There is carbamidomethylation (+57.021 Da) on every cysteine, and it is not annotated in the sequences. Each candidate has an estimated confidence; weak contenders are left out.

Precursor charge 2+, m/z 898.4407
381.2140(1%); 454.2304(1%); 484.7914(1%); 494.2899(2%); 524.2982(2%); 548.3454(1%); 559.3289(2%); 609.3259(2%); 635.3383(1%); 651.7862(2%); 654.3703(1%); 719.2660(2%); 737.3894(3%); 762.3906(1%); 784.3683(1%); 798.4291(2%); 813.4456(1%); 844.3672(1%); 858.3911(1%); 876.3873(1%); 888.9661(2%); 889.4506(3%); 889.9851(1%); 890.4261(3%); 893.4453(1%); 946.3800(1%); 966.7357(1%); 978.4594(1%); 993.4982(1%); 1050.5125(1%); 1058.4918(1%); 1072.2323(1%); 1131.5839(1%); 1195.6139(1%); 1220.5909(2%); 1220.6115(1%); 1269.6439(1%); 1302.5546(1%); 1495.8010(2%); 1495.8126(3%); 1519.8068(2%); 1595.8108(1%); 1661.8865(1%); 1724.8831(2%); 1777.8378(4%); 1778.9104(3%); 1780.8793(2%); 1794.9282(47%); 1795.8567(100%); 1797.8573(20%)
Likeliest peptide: KACEDDNLIQDLFSK
P(correct): 0.90
Lower-ranked matches: n/a
PTMs: only the fixed ones
Formula: C76H122N20O28S
Precursor mass error: +11.7 ppm
Intensity explained: 47%
From protein: Immunity protein 51 (D1631_14970, A0A3M7L7Z2)
Protein positions: 98-112
Organism: Chryseobacterium nematophagum
Precursor neutral mass: 1794.867 Da
Explained peaks:
* 381.2140 = y3
* 494.2899 = y4
* 609.3259 = y5
* 737.3894 = y6
* 719.2660 = b6
* 946.3800 = b8
* 1302.5546 = b11
* 651.7862 = b11 2+
* 1795.8567 = parent

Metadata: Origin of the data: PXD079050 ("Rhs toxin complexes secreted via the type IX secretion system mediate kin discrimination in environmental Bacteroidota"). The sample was taken from Chryseobacterium nematophagum. Sample details: material: culture supernatant (secreted proteins); time: overnight culture; extract: TCA precipitation. The protease here was trypsin. The spectra were recorded on timsTOF HT.